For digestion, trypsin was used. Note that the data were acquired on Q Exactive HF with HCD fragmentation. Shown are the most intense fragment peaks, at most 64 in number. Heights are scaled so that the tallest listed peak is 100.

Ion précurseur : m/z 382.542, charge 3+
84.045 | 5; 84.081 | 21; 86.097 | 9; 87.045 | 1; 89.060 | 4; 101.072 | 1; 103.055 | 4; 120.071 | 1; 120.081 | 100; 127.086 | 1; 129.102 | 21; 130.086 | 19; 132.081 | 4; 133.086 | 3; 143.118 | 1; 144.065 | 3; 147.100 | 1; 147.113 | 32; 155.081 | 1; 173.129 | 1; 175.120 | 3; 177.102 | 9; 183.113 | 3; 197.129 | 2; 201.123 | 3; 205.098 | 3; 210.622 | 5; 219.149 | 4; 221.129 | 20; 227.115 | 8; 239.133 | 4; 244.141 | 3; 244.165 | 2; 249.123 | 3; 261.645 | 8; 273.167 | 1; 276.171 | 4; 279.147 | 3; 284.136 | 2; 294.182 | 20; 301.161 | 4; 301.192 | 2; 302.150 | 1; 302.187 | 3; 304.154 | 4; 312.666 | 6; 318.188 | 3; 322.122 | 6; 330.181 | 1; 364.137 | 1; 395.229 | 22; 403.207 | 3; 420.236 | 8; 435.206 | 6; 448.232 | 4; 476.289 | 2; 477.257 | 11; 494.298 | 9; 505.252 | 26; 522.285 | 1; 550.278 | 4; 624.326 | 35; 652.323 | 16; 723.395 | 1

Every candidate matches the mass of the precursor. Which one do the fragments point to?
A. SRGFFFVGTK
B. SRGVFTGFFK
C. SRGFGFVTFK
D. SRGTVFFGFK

Answer: C (SRGFGFVTFK).

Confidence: 0.99
Assignments:
84.081  Imm-K-NH3
120.081  Imm-F
129.102  y1-H2O
130.086  y1-NH3
147.113  y1
173.129  VT-CO internal
177.102  GF-CO internal
183.113  VT-H2O internal
201.123  VT internal
205.098  GF internal
221.129  TF-CO internal
227.115  b2-NH3
244.141  b2
249.123  TF internal
273.167  a3
276.171  y2-H2O
284.136  b3-NH3
294.182  y2
301.161  b3
395.229  y3
420.236  a4
448.232  b4
476.289  y4-H2O
477.257  a5
494.298  y4
505.252  b5
624.326  a6
652.323  b6